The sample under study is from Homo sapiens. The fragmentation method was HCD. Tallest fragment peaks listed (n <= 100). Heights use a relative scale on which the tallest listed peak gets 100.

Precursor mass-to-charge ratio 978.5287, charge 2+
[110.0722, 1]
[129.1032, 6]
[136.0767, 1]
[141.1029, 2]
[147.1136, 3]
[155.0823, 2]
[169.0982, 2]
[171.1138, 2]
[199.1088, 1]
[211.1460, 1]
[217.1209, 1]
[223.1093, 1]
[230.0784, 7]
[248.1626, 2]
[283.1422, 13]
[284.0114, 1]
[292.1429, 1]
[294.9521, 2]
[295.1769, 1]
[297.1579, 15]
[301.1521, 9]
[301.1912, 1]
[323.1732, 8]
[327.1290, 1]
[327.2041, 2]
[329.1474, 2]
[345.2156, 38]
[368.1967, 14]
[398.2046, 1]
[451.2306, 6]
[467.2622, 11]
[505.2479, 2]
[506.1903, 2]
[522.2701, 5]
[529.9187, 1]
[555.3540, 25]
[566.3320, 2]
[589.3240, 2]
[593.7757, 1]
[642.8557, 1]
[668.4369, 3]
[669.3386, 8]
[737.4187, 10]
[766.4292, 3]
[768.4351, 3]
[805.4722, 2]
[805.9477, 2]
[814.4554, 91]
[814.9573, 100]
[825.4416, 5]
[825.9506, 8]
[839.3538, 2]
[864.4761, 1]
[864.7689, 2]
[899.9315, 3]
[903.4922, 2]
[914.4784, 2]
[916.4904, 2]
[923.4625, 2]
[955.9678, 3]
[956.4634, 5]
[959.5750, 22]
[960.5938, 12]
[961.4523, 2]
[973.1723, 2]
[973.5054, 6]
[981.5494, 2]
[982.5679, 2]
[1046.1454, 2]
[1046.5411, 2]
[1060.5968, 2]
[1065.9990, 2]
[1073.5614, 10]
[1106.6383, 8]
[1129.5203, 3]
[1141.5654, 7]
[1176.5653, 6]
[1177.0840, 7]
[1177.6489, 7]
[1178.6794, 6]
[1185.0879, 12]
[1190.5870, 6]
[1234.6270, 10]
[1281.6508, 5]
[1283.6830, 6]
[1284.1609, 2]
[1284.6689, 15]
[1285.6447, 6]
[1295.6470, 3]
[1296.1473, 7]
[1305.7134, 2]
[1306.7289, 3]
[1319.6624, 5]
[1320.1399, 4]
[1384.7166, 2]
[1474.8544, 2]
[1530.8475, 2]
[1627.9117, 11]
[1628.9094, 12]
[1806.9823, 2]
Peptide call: GDGVPGPAQAFPGHLPLPTK (very high, 99%)
Modifications: none
Formula: C90H138N24O25
Calculated monoisotopic mass: 1955.0265 Da
Matched intensity: 59%
Source protein: Myosin light chain kinase 3 (MYLK3, Q32MK0)
Species: Homo sapiens
Observed mass: 1955.043 Da
Residues the ladder does not order: G1-G3, P7-A10, P12-H14, P16-L17
What each peak is:
y1 147.1136
y2 248.1626
y3 345.2156
y5 555.3540
y6 668.4369
y9 959.5750
y10 1106.6383
y14++ 737.4187
y15 1530.8475
y16 1627.9117
y16++ 814.4554
b3 230.0784
b4 329.1474
y1-H2O 129.1032
y3-H2O 327.2041
y16-NH3++ 805.9477
a4 301.1521
int. PGH 292.1429
int. PAQ 297.1579
int. PGPA 323.1732
int. PAQA 368.1967
int. PGPAQ 451.2306
int. PGPAQA 522.2701
imm. H 110.0722
y16++ isotope 814.9573
y16 isotope 1628.9094